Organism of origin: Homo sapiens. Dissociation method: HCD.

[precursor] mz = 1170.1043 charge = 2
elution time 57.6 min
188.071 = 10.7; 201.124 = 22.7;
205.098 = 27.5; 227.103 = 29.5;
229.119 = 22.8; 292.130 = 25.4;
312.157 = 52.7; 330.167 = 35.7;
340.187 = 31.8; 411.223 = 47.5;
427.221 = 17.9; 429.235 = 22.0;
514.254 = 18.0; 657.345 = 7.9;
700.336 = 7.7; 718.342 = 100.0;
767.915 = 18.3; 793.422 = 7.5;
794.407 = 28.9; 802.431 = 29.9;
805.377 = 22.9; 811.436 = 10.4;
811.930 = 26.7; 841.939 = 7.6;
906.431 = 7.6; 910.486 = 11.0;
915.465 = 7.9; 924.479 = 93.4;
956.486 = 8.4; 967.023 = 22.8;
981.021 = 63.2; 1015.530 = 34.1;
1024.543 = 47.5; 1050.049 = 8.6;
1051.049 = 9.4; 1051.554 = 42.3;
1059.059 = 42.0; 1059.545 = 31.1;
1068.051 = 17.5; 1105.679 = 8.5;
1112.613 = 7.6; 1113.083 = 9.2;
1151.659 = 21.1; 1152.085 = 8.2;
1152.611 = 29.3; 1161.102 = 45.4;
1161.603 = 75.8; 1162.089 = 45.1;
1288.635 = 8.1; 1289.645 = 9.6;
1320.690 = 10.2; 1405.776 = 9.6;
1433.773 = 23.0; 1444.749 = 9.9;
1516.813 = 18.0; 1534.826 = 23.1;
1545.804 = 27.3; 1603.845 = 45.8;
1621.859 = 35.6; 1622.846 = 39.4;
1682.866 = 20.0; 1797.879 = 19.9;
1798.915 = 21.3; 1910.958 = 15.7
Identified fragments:
  205.098 y1
  292.130 y2
  718.342 y6
  805.377 y7
  906.431 y8
  1288.635 y12
  1444.749 y13
  1545.804 y14
  1682.866 y15
  841.939 y15(2+)
  1797.879 y16
  1910.958 y17
  229.119 b2
  330.167 b3
  429.235 b4
  657.345 b6
  794.407 b7
  1051.554 b9
  1320.690 b12
  1433.773 b13
  1534.826 b14
  767.915 b14(2+)
  1621.859 b15
  811.436 b15(2+)
  924.479 b17(2+)
  981.021 b18(2+)
  1024.543 b19(2+)
  1068.051 b20(2+)
  700.336 y6-H2O
  312.157 b3-H2O
  411.223 b4-H2O
  1516.813 b14-H2O
  1603.845 b15-H2O
  802.431 b15-H2O(2+)
  915.465 b17-H2O(2+)
  1015.530 b19-H2O(2+)
  1059.059 b20-H2O(2+)
  1059.545 b20-NH3(2+)
  201.124 a2
  1405.776 a13
  1161.102 precursor-H2O(2+)
  227.103 int(PE)
  340.187 int(PEL)
  427.221 int(SPEL)
  514.254 int(PELSS)
  1161.603 precursor-H2O(2+) isotope
  1289.645 y12 isotope
Top hit: DLTVLDHTRPTALTSPELSSW (high)
Mods: none
Theoretical neutral mass: 2338.1805 Da
Bond coverage: 16 of 20
Stretches of unproven order: D1-L2, P10-A12, P16-E17